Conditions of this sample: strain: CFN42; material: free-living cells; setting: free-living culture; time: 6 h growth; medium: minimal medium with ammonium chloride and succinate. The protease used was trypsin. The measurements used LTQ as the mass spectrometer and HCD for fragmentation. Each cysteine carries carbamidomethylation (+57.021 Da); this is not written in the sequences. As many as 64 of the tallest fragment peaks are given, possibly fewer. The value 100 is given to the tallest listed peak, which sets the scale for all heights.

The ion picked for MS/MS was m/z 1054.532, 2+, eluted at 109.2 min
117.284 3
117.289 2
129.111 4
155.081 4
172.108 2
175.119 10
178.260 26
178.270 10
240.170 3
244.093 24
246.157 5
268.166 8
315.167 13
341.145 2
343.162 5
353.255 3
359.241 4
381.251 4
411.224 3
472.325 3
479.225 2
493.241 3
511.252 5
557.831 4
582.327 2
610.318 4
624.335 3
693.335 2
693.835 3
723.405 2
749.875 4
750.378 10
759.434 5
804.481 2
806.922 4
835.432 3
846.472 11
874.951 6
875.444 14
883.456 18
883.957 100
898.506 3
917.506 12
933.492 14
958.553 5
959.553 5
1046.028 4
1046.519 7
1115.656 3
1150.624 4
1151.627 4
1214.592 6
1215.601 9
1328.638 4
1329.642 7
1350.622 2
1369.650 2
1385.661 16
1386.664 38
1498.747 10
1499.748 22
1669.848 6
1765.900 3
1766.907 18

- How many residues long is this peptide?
  A total of 21 residues.

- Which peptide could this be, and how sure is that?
  AGDVPGILGNCHASGTEIIAR
Certainty: 99%

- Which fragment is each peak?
  y1+ at 175.119, y2+ at 246.157, y3+ at 359.241, y4+ at 472.325, y7+ at 759.434, y8+ at 846.472, y9+ at 917.506, y11+ at 1214.592, y12+ at 1328.638, y13+ at 1385.661, y13++ at 693.335, y14+ at 1498.747, y14++ at 749.875, y17+ at 1765.900, y17++ at 883.456, b3+ at 244.093, b4+ at 343.162, b7+ at 610.318, b8+ at 723.405, y17-NH3++ at 874.951, b6-H2O+ at 479.225, a4+ at 315.167, a7+ at 582.327, precursor-NH3++ at 1046.028, int(PGI) at 268.166, int(PGIL) at 381.251, y13++ M+1 at 693.835

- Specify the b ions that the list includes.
  b3, b4, b7 and b8.